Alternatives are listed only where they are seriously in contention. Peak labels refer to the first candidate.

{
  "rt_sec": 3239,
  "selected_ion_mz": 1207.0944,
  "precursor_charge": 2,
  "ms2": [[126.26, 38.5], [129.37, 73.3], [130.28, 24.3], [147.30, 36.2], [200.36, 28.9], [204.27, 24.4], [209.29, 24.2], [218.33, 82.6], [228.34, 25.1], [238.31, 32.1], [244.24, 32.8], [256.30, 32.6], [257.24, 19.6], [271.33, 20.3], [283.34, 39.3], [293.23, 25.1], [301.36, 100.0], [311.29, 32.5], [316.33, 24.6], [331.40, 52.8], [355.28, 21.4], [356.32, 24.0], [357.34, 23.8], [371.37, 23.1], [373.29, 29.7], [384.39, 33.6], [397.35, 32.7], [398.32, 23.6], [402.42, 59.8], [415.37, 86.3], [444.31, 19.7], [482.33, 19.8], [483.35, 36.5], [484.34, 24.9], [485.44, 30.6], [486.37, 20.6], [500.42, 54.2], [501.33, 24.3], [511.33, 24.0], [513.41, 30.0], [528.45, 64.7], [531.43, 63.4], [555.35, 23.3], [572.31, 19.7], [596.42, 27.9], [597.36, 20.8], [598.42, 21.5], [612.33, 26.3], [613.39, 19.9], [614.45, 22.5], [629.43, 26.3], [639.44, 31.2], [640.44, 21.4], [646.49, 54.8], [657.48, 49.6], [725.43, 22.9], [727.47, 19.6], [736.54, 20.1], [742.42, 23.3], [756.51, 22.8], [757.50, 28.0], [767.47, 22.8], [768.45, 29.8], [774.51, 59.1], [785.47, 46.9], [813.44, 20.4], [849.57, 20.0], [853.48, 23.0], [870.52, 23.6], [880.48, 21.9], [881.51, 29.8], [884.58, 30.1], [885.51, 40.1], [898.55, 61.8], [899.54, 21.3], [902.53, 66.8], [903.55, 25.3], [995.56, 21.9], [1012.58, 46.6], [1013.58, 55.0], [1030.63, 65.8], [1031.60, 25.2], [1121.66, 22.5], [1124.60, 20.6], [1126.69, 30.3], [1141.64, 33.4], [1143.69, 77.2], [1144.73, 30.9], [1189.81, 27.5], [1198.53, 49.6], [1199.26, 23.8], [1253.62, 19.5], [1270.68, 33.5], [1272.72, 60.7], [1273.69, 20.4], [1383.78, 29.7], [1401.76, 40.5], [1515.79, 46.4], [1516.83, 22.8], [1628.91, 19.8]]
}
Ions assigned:
m/z 301.36: b2
m/z 415.37: b3
m/z 218.33: y2
m/z 1143.69: y10
m/z 902.53: y8
m/z 1030.63: y9
m/z 528.45: b4
m/z 531.43: y5
m/z 898.55: b7
m/z 1272.72: y11
m/z 402.42: y4
m/z 774.51: y7
m/z 646.49: y6
m/z 500.42: a4
m/z 331.40: y3
m/z 657.48: b5
m/z 1198.53: parent-18(2+)
m/z 785.47: b6
m/z 1012.58: b8
m/z 1515.79: y13
m/z 1401.76: y12
m/z 283.34: b2-18
m/z 147.30: y1
m/z 384.39: y4-18
m/z 1270.68: b10
m/z 1141.64: b9
m/z 397.35: b3-18
m/z 639.44: b5-18
m/z 1144.73: y10 13C
m/z 884.58: b14(2+) or y8-18
m/z 513.41: y5-18
m/z 881.51: b7-17
m/z 768.45: b6-17
m/z 1383.78: b11
m/z 757.50: a6 or y7-17
m/z 629.43: a5 or y6-17
m/z 903.55: y8 13C
m/z 1031.60: y9 13C
m/z 511.33: b4-17
m/z 767.47: b6-18
m/z 756.51: y7-18 or b12(2+)
m/z 1516.83: y13 13C
m/z 880.48: b7-18
m/z 995.56: b8-17
m/z 899.54: b7 13C
m/z 1124.60: b9-17
m/z 1273.69: y11 13C
m/z 1628.91: y14
m/z 1253.62: b10-17
Best hit: [+57.0215]-DKNIEQLNEELQQQDEAIAK
Est. probability: 0.60
Alternatives: D[+57.0215]KNIEQLNEELQQQDEAIAK, probability 0.10; none of these, probability 0.30

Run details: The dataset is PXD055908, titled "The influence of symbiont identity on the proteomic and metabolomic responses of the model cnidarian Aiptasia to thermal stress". Biological source: Exaiptasia diaphana. Sample details: material: host tissue fraction (symbionts removed). The proteins underwent trypsin digestion. For these measurements the instrument was Orbitrap Fusion Lumos and fragmentation was done by HCD. Low-resolution MS/MS; allow 0.5 m/z on fragment masses.